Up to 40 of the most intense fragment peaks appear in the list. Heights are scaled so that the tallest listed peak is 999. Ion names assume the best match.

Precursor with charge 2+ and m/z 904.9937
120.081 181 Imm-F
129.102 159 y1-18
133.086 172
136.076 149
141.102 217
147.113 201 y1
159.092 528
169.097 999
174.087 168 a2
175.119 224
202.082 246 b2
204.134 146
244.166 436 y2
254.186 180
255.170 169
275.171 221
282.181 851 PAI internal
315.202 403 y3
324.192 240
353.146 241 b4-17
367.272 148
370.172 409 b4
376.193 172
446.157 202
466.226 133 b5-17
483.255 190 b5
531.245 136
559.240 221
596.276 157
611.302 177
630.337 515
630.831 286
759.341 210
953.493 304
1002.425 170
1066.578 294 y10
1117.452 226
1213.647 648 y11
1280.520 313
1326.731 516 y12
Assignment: NSPAIIFID(-h2o)ELDAIAPK
Estimated probability: 0.40
Next best: NSPAIIFIDELD(-h2o)AIAPK (0.35); NSPAIIFIDE(-h2o)LDAIAPK (0.05)
The doubt is over which residue is modified.

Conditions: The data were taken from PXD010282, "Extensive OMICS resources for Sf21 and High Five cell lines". Organisms in this study: Spodoptera frugiperda and Trichoplusia ni. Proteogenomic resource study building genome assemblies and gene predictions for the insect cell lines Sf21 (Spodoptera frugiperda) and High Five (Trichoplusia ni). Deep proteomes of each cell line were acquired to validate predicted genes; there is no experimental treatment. Conditions of this sample: strain: Sf21; material: cells; extract: tryptic peptides, high pH reversed-phase prefractionated; method: MaxQuant Andromeda peak list, HCD FTMS. Peptides were generated by digestion with trypsin. Charge deconvolution was applied to those fragments whose charge was readable.